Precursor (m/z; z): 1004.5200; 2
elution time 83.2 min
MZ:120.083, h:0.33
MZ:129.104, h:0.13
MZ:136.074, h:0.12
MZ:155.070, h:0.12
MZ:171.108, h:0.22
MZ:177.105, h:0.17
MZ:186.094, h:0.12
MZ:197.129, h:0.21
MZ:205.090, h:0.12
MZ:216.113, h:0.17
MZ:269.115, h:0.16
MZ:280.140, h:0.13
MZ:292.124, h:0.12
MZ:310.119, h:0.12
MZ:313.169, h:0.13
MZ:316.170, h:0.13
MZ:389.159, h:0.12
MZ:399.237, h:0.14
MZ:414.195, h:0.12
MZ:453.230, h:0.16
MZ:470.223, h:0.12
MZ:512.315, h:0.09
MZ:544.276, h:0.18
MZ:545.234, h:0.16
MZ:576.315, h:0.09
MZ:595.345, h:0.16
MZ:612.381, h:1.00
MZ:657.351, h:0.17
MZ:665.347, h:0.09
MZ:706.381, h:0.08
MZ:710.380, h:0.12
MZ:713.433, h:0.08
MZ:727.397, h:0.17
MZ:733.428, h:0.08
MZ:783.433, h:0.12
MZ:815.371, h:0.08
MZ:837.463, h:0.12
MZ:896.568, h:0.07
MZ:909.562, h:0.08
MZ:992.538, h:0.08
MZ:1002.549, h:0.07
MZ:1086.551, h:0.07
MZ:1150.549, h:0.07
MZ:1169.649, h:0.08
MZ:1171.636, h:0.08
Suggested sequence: GFELATGYSELIDPVIQR
How sure: toss-up, 60%
Next best: none
Measured neutral mass: 2007.025 Da
Marked peaks: y5 (612.381), imm F (120.083), y6 (727.397), a2 (177.105), y5-NH3 (595.345), y3-NH3 (399.237), imm Y (136.074), y6-NH3 (710.380), y10-H2O(2+) (576.315), y10 (1169.649), b11-H2O (1150.549)

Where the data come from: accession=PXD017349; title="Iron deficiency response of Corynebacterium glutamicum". Biological source: Corynebacterium glutamicum ATCC 13032. Sample conditions: strain: ATCC 13032; genotype: wild type; material: cells; medium: glucose minimal medium; time: late exponential phase; treatment: regular iron; dose: 36 µM iron. Digestion protease: trypsin. The instrument used was TripleTOF 6600.